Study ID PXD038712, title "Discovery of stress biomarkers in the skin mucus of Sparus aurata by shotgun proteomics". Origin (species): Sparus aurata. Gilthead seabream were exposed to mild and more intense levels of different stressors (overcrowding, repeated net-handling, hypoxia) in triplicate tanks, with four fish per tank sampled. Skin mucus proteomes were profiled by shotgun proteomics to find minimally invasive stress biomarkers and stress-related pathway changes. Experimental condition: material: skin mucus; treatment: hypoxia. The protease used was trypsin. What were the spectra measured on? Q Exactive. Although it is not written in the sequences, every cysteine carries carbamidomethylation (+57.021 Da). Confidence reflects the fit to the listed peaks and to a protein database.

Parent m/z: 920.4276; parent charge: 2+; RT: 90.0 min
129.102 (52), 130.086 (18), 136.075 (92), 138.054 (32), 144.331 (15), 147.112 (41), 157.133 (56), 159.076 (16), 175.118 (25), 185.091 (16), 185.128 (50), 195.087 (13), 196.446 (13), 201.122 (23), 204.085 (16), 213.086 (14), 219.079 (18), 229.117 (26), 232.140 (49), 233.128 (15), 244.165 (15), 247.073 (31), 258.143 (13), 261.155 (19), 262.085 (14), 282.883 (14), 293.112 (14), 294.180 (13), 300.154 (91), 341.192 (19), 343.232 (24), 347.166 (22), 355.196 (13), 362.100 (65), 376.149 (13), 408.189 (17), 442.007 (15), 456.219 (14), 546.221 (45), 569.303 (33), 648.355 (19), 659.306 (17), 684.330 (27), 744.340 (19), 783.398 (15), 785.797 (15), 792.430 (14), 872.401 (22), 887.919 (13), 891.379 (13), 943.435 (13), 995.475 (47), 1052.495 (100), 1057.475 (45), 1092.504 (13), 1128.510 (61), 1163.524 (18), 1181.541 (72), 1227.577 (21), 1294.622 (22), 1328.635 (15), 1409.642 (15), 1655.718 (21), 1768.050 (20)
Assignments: 147.112 y1, 341.192 y3, 456.219 y4, 569.303 y5, 684.330 y6, 783.398 y7, 995.475 y9, 1052.495 y10, 1181.541 y11, 1294.622 y12, 1409.642 y13, 1655.718 y15, 185.128 b2, 300.154 b3, 546.221 b5, 659.306 b6, 129.102 y1-H2O, 130.086 y1-NH3, 1163.524 y11-H2O, 157.133 a2, 185.091 internal PD-CO, 195.087 internal GH, 201.122 internal ID-CO, 213.086 internal PD, 219.079 internal DM-CO, 229.117 internal ID, 247.073 internal DM, 362.100 internal DMD
Best hit: AIDMDIEGPDVDIDGHK
Confidence: very strong
Elemental formula: C77H122N20O30S | Share of listed intensity explained: 55% | Backbone bonds with an ion: 13 of 16 | Stretches of unproven order: A1-I2, P9-D10, G15-H16